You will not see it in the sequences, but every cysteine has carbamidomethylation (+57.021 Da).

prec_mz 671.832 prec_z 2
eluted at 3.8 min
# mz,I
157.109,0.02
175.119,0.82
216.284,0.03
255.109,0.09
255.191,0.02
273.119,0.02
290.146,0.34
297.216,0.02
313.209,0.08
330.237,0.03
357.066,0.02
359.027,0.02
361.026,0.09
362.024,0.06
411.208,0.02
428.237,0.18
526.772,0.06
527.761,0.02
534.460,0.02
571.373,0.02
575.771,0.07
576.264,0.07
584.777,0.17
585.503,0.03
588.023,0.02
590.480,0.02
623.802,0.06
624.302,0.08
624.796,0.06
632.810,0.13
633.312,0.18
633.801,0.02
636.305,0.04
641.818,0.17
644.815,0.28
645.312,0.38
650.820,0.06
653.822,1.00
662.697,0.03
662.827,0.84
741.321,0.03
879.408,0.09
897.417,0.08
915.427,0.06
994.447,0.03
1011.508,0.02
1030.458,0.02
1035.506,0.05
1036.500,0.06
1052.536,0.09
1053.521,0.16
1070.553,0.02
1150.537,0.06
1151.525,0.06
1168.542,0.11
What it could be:
1) RRDERPGADDR: fairly confident, 90%
Chemical formula: C51H87N23O20
Calculated monoisotopic mass: 1341.6498 Da
Explained intensity: 49%
From protein: FHA domain-containing protein (FRAAL6520, Q0RBP1)
Residues: 126-136
Organism: Frankia alni
Precursor neutral mass: 1341.649 Da
Stretches of unproven order: E4-D9
Ions assigned: 175.12 = y1, 290.15 = y2, 915.43 = y8, 1030.46 = y9, 313.21 = b2, 428.24 = b3, 1053.52 = b9, 1168.54 = b10, 584.78 = b10 2+, 157.11 = y1-H2O, 273.12 = y2-NH3, 897.42 = y8-H2O, 411.21 = b3-NH3, 1035.51 = b9-H2O, 1036.50 = b9-NH3, 1150.54 = b10-H2O, 1151.53 = b10-NH3, 575.77 = b10-H2O 2+, 576.26 = b10-NH3 2+, 662.83 = precursor-H2O 2+

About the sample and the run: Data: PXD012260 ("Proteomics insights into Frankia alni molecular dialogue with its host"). This one is from Frankia alni ACN14a. Sample details: strain: ACN14a. Proteins were proteolysed with trypsin. Spectrometer: Q Exactive.